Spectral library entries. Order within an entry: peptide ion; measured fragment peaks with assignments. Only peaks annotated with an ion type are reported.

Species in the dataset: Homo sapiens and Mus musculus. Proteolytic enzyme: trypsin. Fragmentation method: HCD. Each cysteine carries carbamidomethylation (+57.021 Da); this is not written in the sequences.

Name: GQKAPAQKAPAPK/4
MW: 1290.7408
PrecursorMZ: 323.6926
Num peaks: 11
129.103 100 y1-H2O
130.087 18 y1-NH3
147.113 29 y1
169.061 7 b2-NH3
186.087 12 b2
206.632 9 y4^2
226.155 13 y2-H2O
244.166 60 y2
385.220 15 b4
412.257 18 y4
483.292 10 y5
Confidence in the match: 99%

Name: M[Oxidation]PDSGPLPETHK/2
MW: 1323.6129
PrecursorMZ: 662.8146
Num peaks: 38
110.072 46 imm(H)
127.087 7 int(GP-CO)
129.103 26 y1-H2O
130.087 11 y1-NH3
147.113 17 y1
155.082 9 int(GP)
181.097 33 b2-CH4SO
213.087 11 int(PD)
217.101 10 a2
239.114 11 int(TH)
242.113 8 int(SGP)
245.096 28 b2
266.161 16 y2-H2O
284.172 28 y2
296.125 14 b3-CH4SO
300.119 6 int(PDS)
328.151 7 int(PET)
342.111 15 b3-H2O
360.123 12 b3
383.157 8 b4-CH4SO
385.220 24 y3
440.177 7 b5-CH4SO
447.151 10 b4
465.209 11 int(PETH)
567.274 7 int(PDSGPL)
589.297 14 y11^2
593.307 16 y5-H2O
611.316 100 y5
630.816 41 parent-CH4SO^2
650.314 14 b7-CH4SO
653.810 12 parent-H2O^2
714.314 7 b7
724.402 7 y6
821.454 28 y7
878.475 27 y8
965.507 33 y9
1080.533 21 y10
1177.584 12 y11
Confidence in the match: 99%

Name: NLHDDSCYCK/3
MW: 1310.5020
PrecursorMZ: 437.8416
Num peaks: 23
110.072 91 imm(H)
129.103 100 y1-H2O
130.087 34 y1-NH3
133.043 71 imm(C(cam))
136.076 81 imm(Y)
147.113 59 y1
200.141 13 a2
251.151 16 int(LH)
253.093 10 int(HD)
289.132 14 y2-H2O
290.115 13 y2-NH3
307.144 79 y2
365.192 9 b3
368.121 13 int(HDD)
470.207 78 y3
542.695 8 y8^2
578.223 11 b5-NH3
595.249 14 b5
613.213 11 y4-NH3
630.233 21 y4
664.270 7 b6-H2O
682.277 11 b6
947.327 9 y7
Confidence in the match: 99%

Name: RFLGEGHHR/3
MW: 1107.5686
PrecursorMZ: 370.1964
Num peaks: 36
102.055 17 imm(E)
110.072 100 imm(H)
112.087 7 imm(R-NH3)
120.081 5 imm(F)
156.593 8 y2^2
157.109 6 y1-H2O
158.093 6 y1-NH3
167.093 5 int(GH-CO)
175.119 55 y1
187.071 3 int(GE)
195.089 6 int(GH)
225.122 22 y3^2
253.633 14 y4^2
275.125 4 int(HH)
276.183 7 a2
287.151 4 b2-NH3
294.167 5 y2-H2O
295.149 6 y2-NH3
304.177 23 b2
309.148 3 y5-H2O^2
312.178 55 y2
364.193 8 parent-H2O^3
364.525 10 parent-NH3^3
389.267 7 a3
417.260 7 b3
446.286 4 a4
449.238 10 y3
474.282 31 b4
506.259 19 y4
575.331 11 a5
586.298 2 b5-NH3
603.326 16 b5
632.357 10 a6
643.326 4 b6-NH3
660.348 23 b6
692.321 7 y6
Confidence in the match: 99%

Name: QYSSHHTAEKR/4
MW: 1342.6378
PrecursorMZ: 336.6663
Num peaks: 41
101.071 5 a1
102.056 9 imm(E)
110.072 73 imm(H)
136.076 100 imm(Y)
143.598 6 y2-NH3^2
147.076 9 int(SS-CO)
175.072 4 int(SS)
175.119 30 y1
225.098 14 int(SH)
247.805 5 y6^3
252.150 5 y4^2
274.118 5 b2-H2O
286.187 5 y2-NH3
293.492 9 y7^3
302.674 8 y5^2
303.214 36 y2
312.129 6 int(SSH)
322.503 10 y8^3
332.162 5 parent-H2O^4
332.414 7 parent-NH3^4
351.513 16 y9^3
361.149 4 b3-H2O
361.654 6 b6-H2O^2
362.150 5 b6-NH3^2
362.198 17 y6-H2O^2
371.204 19 y6^2
421.188 5 b7^2
430.727 9 y7-H2O^2
432.257 21 y3
439.735 14 y7^2
449.187 5 int(SSHH)
474.245 4 y8-H2O^2
483.248 6 y8^2
503.292 17 y4
517.761 5 y9-H2O^2
526.768 11 y9^2
585.246 3 b5-H2O
587.321 4 y5-NH3
604.342 29 y5
723.391 5 y6-H2O
741.402 18 y6
Confidence in the match: 99%